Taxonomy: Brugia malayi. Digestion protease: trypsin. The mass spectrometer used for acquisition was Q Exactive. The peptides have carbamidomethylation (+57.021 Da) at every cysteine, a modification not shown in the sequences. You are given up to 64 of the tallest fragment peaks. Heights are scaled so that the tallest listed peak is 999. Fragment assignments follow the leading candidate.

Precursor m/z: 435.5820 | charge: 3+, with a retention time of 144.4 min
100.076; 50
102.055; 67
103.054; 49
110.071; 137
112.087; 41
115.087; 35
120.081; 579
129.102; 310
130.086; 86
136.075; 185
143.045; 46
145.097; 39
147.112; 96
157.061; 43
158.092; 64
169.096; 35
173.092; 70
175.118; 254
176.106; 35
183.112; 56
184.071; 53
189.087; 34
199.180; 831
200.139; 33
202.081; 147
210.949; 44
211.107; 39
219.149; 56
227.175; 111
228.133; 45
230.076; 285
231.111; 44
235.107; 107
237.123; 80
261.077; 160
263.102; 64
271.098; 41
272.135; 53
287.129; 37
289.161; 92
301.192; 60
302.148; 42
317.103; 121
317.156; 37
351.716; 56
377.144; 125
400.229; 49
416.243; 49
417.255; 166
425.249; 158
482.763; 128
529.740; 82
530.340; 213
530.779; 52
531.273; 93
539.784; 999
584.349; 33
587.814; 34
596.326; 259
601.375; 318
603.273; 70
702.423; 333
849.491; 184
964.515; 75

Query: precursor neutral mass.
Evaluating 3 × (m/z − 1.00728) gives 1303.724 Da.

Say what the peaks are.
y9^2 539.784
a2 199.180
imm(F) 120.081
y6 702.423
y5 601.375
ND internal 230.076
y10^2 596.326
y1 175.118
y4 530.340
y7 849.491
y3 417.255
y7^2 425.249
ND-CO internal 202.081
y8^2 482.763
NDF internal 377.144
b2 227.175
DF-CO internal 235.107
y9-NH3^2 531.273
y2 289.161
y8 964.515
TA internal 173.092
y1-NH3 158.092
DF internal 263.102
y5^2 301.192
y6^2 351.716
y2-NH3 272.135
y9-H2O^2 530.779
y7-H2O^2 416.243
y3-NH3 400.229
IN internal 228.133
imm(R-NH3) 112.087
TA-CO internal 145.097
y10-NH3^2 587.814
IN-CO internal 200.139
y5-NH3 584.349

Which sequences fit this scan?
- LINDFTALKNR - 99%

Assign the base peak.
The signal at m/z 539.784 is annotated y9^2: the last 9 residues (NDFTALKNR), charge 2+.

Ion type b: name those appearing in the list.
b2.

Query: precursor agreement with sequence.
The error is -0.5 ppm relative to the theoretical m/z of 435.5822.